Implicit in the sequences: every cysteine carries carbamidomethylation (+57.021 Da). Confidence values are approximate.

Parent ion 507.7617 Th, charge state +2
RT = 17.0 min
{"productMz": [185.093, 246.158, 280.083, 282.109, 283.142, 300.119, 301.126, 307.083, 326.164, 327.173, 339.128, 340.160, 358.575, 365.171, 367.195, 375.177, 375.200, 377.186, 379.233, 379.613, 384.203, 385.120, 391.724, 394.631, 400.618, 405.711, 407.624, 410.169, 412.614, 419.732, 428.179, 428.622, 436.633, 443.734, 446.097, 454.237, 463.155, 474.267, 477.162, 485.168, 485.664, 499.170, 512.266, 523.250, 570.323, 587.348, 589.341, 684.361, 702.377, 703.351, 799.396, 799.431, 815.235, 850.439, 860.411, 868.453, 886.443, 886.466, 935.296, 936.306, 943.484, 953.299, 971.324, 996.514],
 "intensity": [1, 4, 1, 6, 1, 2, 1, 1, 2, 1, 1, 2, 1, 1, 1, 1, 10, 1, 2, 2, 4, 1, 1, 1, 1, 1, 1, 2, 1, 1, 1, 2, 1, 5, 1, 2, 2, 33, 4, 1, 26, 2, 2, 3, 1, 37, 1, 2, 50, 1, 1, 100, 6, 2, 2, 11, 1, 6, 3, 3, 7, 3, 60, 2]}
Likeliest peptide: AGSPDIVEAR (99%)
Formula: C42H71N13O16; Theoretical neutral mass: 1013.5142 Da; Intensity explained: 64%; Cleavages seen: 8 of 9; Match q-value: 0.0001
Assignments: {"internal SP": 185.09, "y2": 246.16, "internal SPD-H2O": 282.11, "internal SPD": 300.12, "y3": 375.20, "b5-H2O": 410.17, "b5": 428.18, "y8++": 443.73, "y4": 474.27, "b6-H2O": 523.25, "y5-NH3": 570.32, "y5": 587.35, "y6-H2O": 684.36, "y6": 702.38, "y7": 799.43, "y8-H2O": 868.45, "y8": 886.47, "y9": 943.48}

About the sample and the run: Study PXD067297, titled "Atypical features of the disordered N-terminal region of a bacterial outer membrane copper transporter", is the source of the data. Sample: Caulobacter vibrioides NA1000. Recorded for this sample: strain: NA1000; medium: PYE. Cleaved with trypsin. For these measurements the instrument was timsTOF Pro.